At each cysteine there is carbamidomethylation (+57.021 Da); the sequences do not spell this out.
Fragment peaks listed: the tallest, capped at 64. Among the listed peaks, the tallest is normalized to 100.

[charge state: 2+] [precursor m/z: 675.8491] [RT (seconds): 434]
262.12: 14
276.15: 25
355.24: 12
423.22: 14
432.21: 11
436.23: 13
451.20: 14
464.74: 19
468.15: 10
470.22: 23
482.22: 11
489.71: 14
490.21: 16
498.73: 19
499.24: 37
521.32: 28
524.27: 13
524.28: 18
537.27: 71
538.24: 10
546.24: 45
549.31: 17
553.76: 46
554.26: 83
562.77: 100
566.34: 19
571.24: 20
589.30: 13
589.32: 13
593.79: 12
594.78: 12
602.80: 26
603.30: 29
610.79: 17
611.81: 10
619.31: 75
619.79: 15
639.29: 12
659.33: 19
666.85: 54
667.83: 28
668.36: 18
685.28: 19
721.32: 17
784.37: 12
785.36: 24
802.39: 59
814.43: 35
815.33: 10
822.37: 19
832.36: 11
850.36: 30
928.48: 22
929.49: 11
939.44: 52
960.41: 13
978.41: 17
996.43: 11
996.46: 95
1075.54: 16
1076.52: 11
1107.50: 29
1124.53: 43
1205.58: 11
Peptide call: LLQGHQHNFEK
Assignment confidence: near certain
Intensity explained: 66%
Cleavages seen: 9 of 10
Measured neutral mass: 1349.684 Da
Interpreted peaks: 276.15 is y2, 423.22 is y3, 537.27 is y4, 802.39 is y6, 939.44 is y7, 470.22 is y7 2+, 996.46 is y8, 498.73 is y8 2+, 1124.53 is y9, 562.77 is y9 2+, 619.31 is y10 2+, 355.24 is b3, 549.31 is b5, 814.43 is b7, 928.48 is b8, 464.74 is b8 2+, 1075.54 is b9, 602.80 is b10 2+, 784.37 is y6-H2O, 785.36 is y6-NH3, 1107.50 is y9-NH3, 553.76 is y9-H2O 2+, 554.26 is y9-NH3 2+, 610.79 is y10-NH3 2+, 593.79 is b10-H2O 2+, 521.32 is a5, 666.85 is prec-H2O 2+, 262.12 is int NF, 436.23 is int LQGH, 603.30 is b10 2+ iso1

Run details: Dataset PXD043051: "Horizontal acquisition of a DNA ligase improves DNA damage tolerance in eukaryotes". The sample was taken from Adineta vaga. The sample: material: whole animal soluble protein extract. Proteins were subjected to digestion with trypsin. Instrument of acquisition: timsTOF Pro.